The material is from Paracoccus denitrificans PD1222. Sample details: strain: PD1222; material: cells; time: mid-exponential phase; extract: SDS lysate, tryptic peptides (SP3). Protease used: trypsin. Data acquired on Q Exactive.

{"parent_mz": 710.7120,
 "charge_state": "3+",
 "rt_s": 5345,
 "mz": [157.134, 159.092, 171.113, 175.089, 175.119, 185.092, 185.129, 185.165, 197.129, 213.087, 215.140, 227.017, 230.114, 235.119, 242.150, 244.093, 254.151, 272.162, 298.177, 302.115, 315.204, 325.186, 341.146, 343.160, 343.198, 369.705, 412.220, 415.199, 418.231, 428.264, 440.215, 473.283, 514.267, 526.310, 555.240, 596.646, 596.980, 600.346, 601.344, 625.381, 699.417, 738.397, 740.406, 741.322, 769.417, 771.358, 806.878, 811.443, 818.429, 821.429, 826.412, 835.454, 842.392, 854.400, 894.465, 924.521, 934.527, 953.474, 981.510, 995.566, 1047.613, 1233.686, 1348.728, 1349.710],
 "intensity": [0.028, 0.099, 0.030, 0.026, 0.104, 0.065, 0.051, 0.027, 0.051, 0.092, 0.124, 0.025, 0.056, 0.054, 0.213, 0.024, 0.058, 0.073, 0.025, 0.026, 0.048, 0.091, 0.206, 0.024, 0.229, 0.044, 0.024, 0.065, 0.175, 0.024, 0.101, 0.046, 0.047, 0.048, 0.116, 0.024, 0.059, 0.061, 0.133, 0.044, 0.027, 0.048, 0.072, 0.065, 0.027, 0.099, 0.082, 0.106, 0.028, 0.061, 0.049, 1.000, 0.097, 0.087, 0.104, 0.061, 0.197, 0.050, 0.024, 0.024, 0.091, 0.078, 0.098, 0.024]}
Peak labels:
mz,ion
175.119,y(1) +R
473.283,y(4) +ANL
601.344,y(5) +Q
738.397,y(6) +H
369.705,y(6)²⁺
835.454,y(7) +P
418.231,y(7)²⁺
934.527,y(8) +V
1047.613,y(9) +L
1233.686,y(10) +W
894.465,y(15)²⁺
242.150,b(3) +AGL
343.198,b(4) +T
818.429,y(7)-NH3
325.186,b(4)-H2O
315.204,a(4)
171.113,int GL
185.092,int PD-CO
197.129,int VP
213.087,int PD
215.140,int LT
235.119,int PH
244.093,int DQ
254.151,int GLT-H2O
272.162,int GLT
302.115,int DW
341.146,int PDQ
343.160,int DQV
415.199,int DWL
440.215,int PDQV
514.267,int VDWL
555.240,int PDQVD
741.322,int PDQVDW
159.092,immonium W
Candidate sequences:
1. AGLTPDQVDWLVPHQANLR, fairly confident, 90%
Molecular formula: C95H148N28O28
Monoisotopic mass: 2129.1018 Da
Precursor error: +5.8 ppm
Explained intensity: 72%
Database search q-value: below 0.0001
Protein match: Beta-ketoacyl-[acyl-carrier-protein] synthase III (fabH, A1B364)
Protein positions: 237-255
Neutral mass: 2129.114 Da
Further peaks fit a co-eluting peptide: FTDWSHRPLSDAQAAYALADVTHLR, 4+, precursor 711.11. Ions: y(4) 526.310, y(5) 625.381, y(6) 740.406, y(7) 811.443, y(8) 924.521, y(9) 995.566